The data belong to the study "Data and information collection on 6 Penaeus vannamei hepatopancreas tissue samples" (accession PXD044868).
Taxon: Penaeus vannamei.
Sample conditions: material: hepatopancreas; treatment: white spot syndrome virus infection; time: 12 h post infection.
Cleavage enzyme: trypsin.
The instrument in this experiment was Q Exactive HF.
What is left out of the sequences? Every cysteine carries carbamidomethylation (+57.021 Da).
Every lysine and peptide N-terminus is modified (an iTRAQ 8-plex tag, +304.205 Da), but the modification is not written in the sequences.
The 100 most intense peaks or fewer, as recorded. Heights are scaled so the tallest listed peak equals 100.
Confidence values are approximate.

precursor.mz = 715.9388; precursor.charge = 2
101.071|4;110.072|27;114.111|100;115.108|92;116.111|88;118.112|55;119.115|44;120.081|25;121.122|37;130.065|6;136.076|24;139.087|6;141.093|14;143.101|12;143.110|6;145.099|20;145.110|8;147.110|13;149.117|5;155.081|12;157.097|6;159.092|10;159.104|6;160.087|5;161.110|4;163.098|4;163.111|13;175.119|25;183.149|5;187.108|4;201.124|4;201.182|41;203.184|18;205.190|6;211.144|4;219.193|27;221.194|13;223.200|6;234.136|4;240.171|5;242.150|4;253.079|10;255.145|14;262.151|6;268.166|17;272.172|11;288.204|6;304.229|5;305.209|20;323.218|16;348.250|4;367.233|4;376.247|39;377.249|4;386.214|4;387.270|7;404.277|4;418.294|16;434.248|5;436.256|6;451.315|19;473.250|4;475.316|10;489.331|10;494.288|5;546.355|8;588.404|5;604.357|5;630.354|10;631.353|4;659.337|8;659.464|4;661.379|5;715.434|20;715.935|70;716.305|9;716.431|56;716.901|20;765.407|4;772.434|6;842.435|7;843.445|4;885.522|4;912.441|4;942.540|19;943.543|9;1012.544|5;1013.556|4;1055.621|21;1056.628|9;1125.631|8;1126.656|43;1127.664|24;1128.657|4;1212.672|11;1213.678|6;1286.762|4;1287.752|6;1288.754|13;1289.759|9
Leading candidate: ALGLISVSNPR
Chance of being right: 99%
Elemental formula: C56[13C]7H111N18[15N]O18 | Calculated monoisotopic mass: 1429.8560 Da | Precursor mass error: +4.9 ppm | Bonds covered: 9 of 10 | From protein: 26S proteasome non-ATPase regulatory subunit 2 (C7M84_001761, A0A3R7N7T1) | Residues: 691-701 | Taxon: Penaeus vannamei | Observed mass: 1429.863 Da
Peaks accounted for: y1 +R at 175.119; y2 +P at 272.172; y3 +N at 386.214; y4 +S at 473.250; y6 +SV at 659.337; y7 +I at 772.434; y8 +L at 885.522; y9 +G at 942.540; y10 +L at 1055.621; b1 +A at 376.247; b2 +L at 489.331; b3 +G at 546.355; y2-NH3 at 255.145; y8-H2O++ at 434.248; a1 at 348.250; p++ at 715.935; reporter at 114.111; reporter at 115.108; reporter at 116.111; reporter at 118.112; reporter at 119.115; reporter at 121.122; b1 isotope at 377.249; p++ isotope at 716.431; y9 isotope at 943.543; y10 isotope at 1056.628